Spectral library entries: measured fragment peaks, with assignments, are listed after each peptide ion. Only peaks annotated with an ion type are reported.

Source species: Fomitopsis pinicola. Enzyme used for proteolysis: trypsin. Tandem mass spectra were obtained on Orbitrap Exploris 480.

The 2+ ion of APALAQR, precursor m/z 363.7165
141.102=618 (a2)
158.092=188 (y1-NH3)
169.097=451 (b2)
175.119=828 (y1)
240.134=106 (b3)
286.151=62 (y2-NH3)
303.179=53 (y2)
328.195=653 (y6++)
374.214=264 (y3)
487.299=575 (y4)
534.305=50 (b6-H2O)
558.337=999 (y5)
655.385=220 (y6)
Posterior probability: 99%